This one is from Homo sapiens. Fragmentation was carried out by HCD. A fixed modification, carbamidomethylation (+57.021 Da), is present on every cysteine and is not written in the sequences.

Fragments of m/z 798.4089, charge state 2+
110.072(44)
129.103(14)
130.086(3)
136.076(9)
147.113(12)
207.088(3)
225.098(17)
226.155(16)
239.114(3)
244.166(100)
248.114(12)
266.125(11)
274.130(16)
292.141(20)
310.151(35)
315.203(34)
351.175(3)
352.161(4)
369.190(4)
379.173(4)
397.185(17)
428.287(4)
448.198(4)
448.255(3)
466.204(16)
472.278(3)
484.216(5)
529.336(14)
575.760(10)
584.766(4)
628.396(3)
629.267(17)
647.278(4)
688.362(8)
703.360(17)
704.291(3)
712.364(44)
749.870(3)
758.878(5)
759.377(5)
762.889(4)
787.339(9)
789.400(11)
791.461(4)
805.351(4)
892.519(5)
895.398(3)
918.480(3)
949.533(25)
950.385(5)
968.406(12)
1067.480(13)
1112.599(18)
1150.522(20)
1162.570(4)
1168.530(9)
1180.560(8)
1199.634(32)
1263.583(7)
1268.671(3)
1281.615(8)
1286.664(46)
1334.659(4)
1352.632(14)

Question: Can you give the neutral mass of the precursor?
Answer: Using (m/z − 1.00728) × 2, the mass is 1594.803 Da.

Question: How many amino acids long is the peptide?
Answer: A total of 15 residues.

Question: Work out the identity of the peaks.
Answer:
- 244.166: y(2)+
- 1286.664: y(12)+
- 110.072: H immonium
- 712.364: y(13)++
- 310.151: b(3)+
- 315.203: y(3)+
- 1199.634: y(11)+
- 949.533: y(9)+
- 1150.522: b(11)-H2O+
- 292.141: b(3)-H2O+
- 1112.599: y(10)+
- 703.360: y(13)-H2O++
- 397.185: b(4)+
- 629.267: b(6)-H2O+
- 225.098: int. HS
- 466.204: b(5)-H2O+
- 226.155: y(2)-H2O+
- 129.103: y(1)-H2O+
- 529.336: y(5)+
- 1352.632: b(13)+
- 1067.480: b(10)+
- 147.113: y(1)+
- 968.406: b(9)+
- 789.400: precursor-H2O++
- 575.760: b(11)-H2O++
- 1168.530: b(11)+
- 787.339: b(8)-H2O+
- 136.076: Y immonium
- 1281.615: b(12)+
- 892.519: y(8)+
- 484.216: b(5)+
- 379.173: b(4)-H2O+
- 369.190: a(4)+
- 428.287: y(4)+
- 647.278: b(6)+
- 584.766: b(11)++
- 762.889: y(14)++
- 805.351: b(8)+
- 791.461: y(7)+
- 207.088: int. HS-H2O
- 239.114: int. TH
- 628.396: y(6)+
- 130.086: y(1)-NH3+
- 704.291: b(7)+

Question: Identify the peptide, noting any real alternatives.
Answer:
- ATHSSYGTYVTLAPK (firm, 99%)

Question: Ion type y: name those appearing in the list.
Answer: y1, y2, y3, y4, y5, y6, y7, y8, y9, y10, y11, y12, y13 and y14.

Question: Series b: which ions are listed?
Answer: b3, b4, b5, b6, b7, b8, b9, b10, b11, b12 and b13.